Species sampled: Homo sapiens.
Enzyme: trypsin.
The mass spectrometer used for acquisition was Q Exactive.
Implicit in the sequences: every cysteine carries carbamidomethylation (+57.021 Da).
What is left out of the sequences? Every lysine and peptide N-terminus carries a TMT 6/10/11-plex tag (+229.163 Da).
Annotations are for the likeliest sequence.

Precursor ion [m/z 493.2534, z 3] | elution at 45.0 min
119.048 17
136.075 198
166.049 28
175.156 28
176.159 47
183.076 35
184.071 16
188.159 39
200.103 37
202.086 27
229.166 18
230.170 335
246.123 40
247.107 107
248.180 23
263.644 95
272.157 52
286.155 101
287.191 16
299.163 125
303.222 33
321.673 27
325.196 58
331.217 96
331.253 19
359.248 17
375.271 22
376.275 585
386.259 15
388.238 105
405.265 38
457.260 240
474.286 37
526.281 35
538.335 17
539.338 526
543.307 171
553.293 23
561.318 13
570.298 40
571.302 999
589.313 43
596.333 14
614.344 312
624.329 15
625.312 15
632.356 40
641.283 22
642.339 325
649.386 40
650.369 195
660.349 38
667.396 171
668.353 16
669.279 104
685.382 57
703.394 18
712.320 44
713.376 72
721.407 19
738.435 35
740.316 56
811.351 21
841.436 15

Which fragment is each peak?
[(376.28, "y1 +K"), (539.34, "y2 +Y"), (667.40, "y3 +Q"), (738.44, "y4 +A"), (331.22, "b1 +T"), (388.24, "b2 +G"), (669.28, "b4 +S[Phospho]N"), (740.32, "b5 +A"), (811.35, "b6 +A"), (359.25, "y1-NH3"), (649.39, "y3-H2O"), (650.37, "y3-NH3"), (721.41, "y4-NH3"), (457.26, "b3-H3PO4"), (571.30, "b4-H3PO4"), (642.34, "b5-H3PO4"), (713.38, "b6-H3PO4"), (841.44, "b7-H3PO4"), (303.22, "a1"), (641.28, "a4"), (712.32, "a5"), (200.10, "int(AQ)"), (136.08, "imm Y"), (230.17, "whole tag")]

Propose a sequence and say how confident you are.
TGS[Phospho]NAAQYK - confident

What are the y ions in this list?
y1, y2, y3 and y4.

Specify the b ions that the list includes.
b1, b2, b4, b5 and b6.